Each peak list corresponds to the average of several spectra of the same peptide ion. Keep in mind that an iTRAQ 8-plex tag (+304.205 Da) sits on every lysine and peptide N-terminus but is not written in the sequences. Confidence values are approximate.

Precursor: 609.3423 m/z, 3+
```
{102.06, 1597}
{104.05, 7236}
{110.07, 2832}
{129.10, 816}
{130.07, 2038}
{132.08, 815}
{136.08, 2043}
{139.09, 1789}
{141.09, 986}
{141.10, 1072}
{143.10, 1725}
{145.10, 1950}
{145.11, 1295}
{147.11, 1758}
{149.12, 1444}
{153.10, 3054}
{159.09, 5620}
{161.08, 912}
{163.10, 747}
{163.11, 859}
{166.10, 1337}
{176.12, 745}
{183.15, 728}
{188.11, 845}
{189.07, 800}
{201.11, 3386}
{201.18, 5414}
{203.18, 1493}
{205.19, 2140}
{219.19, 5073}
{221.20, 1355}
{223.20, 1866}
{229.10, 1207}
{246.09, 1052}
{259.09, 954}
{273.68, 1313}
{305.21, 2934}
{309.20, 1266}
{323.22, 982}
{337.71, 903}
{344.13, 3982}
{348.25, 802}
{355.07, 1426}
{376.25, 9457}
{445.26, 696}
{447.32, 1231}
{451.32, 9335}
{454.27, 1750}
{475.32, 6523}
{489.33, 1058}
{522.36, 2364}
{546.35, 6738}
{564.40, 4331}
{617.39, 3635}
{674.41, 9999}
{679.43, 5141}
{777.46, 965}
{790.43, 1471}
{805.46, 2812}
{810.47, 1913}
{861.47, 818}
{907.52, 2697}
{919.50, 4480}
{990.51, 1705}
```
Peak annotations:
ion	m/z
y1 +K	451.32
y2 +L	564.40
y3 +D	679.43
y4 +M	810.47
y5 +P	907.52
y5(2+)	454.27
b1 +A	376.25
b2 +V	475.32
b3 +A	546.35
b4 +A	617.39
b5 +G	674.41
b6 +M	805.46
b7 +N	919.50
y5-18(2+)	445.26
a1	348.25
a2	447.32
a6	777.46
int GM-28	161.08
int GM	189.07
int PM-28	201.11
int PM	229.10
int MN	246.09
int PMD	344.13
imm. M	104.05
cleaved tag	305.21
Possible peptides:
#1 AVAAGMNPMDLK (secure, 99%)
Modified residues: only the fixed ones | Calculated monoisotopic mass: 1825.0051 Da | Share of listed intensity explained: 58% | From protein: Chaperonin GroEL (groEL, P0A6F5) | Residues whose order the peaks leave open: none

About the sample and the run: Sample organism: Escherichia coli. The technique used to fragment the peptides was HCD.